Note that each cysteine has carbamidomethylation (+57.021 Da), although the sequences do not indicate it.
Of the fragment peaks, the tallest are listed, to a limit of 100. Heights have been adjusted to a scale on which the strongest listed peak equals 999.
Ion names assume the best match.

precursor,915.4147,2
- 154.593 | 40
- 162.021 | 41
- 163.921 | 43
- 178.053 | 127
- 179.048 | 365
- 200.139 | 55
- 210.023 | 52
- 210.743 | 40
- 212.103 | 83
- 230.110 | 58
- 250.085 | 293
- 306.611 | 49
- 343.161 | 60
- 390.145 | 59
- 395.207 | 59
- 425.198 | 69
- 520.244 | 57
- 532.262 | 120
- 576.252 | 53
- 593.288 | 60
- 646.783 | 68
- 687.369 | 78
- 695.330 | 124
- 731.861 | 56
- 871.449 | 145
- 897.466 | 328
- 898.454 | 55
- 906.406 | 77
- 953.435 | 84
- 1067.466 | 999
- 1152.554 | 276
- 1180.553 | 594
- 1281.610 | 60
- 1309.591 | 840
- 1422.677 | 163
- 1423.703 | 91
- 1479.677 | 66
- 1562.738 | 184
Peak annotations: 179.05: y1 +C; 250.09: y2 +A; 395.21: b4; 532.26: b5 +H; 695.33: b6 +Y; 953.44: b9 +SGN; 1067.47: b10 +N; 1180.55: b11 +I; 1309.59: b12 +E; 1422.68: b13 +L; 1479.68: b14 +G; 390.15: y4-H2O; 646.78: b12-NH3^2; 1562.74: b15-H2O; 1152.55: a11; 906.41: precursor-H2O^2
Likeliest peptide: TGVHHYSGNNIELGTAC
Conf.: secure
Modifications: only the fixed ones; Formula: C76H116N24O27S; Calculated monoisotopic mass: 1828.8162 Da; Backbone bonds with an ion: 11 of 16; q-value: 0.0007; Organism: Mus musculus; Observed mass: 1828.815 Da; Cleavage: one end was not made by the enzyme

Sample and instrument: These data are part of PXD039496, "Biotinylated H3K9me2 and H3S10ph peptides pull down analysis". Organism(s): Mus musculus. Conditions of this sample: strain: EGFP-SSC cell line; material: spermatogonial stem cell lysate; treatment: H3S10ph peptide bait; time: 48 h differentiation co-culture; extract: biotin-streptavidin peptide pull-down, on-bead digest. The proteins underwent trypsin digestion. Source instrument: Orbitrap Fusion Lumos. Processing: isotope clusters collapsed and converted to charge 1; other peaks left as measured.